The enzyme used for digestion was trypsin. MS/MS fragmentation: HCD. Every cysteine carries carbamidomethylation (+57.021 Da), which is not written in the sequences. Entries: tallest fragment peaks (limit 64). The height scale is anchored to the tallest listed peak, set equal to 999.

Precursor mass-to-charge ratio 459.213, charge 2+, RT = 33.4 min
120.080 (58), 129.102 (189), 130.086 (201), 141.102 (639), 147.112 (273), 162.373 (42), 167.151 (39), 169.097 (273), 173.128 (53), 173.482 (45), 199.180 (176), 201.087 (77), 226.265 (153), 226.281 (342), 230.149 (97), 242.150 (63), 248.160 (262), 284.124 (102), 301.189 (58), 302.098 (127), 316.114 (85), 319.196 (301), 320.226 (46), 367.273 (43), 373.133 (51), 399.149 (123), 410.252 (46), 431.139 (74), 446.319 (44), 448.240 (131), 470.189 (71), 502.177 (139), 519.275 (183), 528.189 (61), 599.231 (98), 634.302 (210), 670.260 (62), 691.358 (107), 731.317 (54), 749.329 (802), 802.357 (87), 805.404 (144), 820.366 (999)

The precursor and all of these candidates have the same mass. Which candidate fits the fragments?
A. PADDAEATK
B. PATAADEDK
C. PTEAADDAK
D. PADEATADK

Choice A, PADDAEATK.

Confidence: 99%
Identified fragments: 129.10 (y1-H2O) | 130.09 (y1-NH3) | 141.10 (a2) | 147.11 (y1) | 169.10 (b2) | 201.09 (internal AE) | 230.15 (y2-H2O) | 248.16 (y2) | 284.12 (b3) | 301.19 (y3-H2O) | 302.10 (internal ADD) | 316.11 (internal DAE) | 319.20 (y3) | 373.13 (internal ADDA) | 399.15 (b4) | 431.14 (internal DDAE) | 448.24 (y4) | 470.19 (b5) | 519.28 (y5) | 599.23 (b6) | 634.30 (y6) | 670.26 (b7) | 731.32 (y7-H2O) | 749.33 (y7) | 802.36 (y8-H2O) | 820.37 (y8)